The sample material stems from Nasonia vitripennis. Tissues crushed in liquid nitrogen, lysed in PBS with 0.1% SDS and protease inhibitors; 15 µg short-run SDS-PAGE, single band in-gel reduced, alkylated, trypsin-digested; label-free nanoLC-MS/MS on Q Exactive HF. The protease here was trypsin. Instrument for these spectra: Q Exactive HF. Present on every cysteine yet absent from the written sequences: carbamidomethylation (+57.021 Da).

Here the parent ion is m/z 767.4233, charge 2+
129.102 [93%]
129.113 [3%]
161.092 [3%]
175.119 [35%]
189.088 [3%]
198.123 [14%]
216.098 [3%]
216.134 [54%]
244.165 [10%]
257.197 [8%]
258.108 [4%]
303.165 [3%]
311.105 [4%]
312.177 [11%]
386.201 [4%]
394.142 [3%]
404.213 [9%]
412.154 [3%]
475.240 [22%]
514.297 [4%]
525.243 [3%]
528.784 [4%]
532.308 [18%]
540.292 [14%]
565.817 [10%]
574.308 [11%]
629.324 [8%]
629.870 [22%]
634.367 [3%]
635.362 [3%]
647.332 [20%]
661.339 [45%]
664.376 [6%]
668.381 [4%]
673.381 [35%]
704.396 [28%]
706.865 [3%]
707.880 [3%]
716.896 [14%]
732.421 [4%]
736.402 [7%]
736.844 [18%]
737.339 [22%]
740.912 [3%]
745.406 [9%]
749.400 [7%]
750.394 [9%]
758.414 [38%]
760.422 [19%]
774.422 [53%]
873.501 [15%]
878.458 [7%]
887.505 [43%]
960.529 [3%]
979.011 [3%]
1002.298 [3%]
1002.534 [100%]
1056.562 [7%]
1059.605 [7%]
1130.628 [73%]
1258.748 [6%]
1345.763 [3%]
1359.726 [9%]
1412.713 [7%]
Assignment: TSSKKDILSVYHR
ID confidence: 99%
Next best: none
Modified residues: none
Theoretical neutral mass: 1532.8311 Da
Precursor mass error: +0.6 ppm
Share of listed intensity explained: 72%
From protein: Apolipophorins (100120378, A0A7M7G5E8)
Position in protein: 328-340
What each peak is: y1 (175.119); y2 (312.177); y3 (475.240); y4 (574.308); y5 (661.339); y6 (774.422); y7 (887.505); y8 (1002.534); y9 (1130.628); y9 2+ (565.817); y10 2+ (629.870); y11 (1345.763); y11 2+ (673.381); y12 2+ (716.896); b2 (189.088); b4 (404.213); b5 (532.308); b6 (647.332); b7 (760.422); b8 (873.501); b9 (960.529); b10 (1059.605); b12 (1359.726); y11-H2O 2+ (664.376); b3-H2O (258.108); b4-H2O (386.201); b5-H2O (514.297); b6-H2O (629.324); a2 (161.092); a7 (732.421); p-H2O 2+ (758.414); internal SK-H2O (198.123); internal SK (216.134); internal KK (257.197); internal SSK (303.165); imm R (129.113)